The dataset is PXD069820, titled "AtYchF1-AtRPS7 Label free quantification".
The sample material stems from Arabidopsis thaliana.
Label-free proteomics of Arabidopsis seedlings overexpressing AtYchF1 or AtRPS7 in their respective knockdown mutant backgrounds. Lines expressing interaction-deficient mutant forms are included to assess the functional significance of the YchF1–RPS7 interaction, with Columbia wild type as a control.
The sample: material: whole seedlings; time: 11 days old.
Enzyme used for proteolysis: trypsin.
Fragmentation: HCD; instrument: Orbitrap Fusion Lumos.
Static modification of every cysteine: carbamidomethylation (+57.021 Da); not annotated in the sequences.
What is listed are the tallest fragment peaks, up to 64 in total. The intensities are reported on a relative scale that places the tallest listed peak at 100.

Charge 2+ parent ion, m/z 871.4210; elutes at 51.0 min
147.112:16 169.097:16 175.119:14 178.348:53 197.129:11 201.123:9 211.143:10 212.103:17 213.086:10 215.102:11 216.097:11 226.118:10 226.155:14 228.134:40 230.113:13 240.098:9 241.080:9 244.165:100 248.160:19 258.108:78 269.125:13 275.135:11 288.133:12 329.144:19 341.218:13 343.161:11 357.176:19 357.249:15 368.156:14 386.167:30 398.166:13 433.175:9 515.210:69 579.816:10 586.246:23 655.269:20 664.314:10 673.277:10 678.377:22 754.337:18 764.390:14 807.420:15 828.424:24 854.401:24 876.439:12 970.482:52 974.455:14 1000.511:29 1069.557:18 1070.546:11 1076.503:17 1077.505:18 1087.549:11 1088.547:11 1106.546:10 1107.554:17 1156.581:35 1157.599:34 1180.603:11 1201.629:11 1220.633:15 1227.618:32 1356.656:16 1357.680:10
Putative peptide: [+43.0058]-DVQEASVYEGYTLPK
ID confidence: leaning, 80%
Runners-up: none of these - doubtful, 20%
Annotation: 244.165 (y2); 258.108 (b2); 515.210 (b4); 970.482 (y8); 228.134 (int. VQ); 1156.581 (y10); 1227.618 (y11); 386.167 (b3); 586.246 (b5); 678.377 (y6); 655.269 (b6-H2O); 357.176 (int. VQE); 329.144 (int. QEA); 1069.557 (y9); 754.337 (b7-H2O); 1356.656 (y12); 147.112 (y1); 807.420 (y7); 357.249 (y3); 226.155 (y2-H2O); 368.156 (b3-H2O); 230.113 (a2); 211.143 (int. LP); 673.277 (b6); 240.098 (b2-H2O)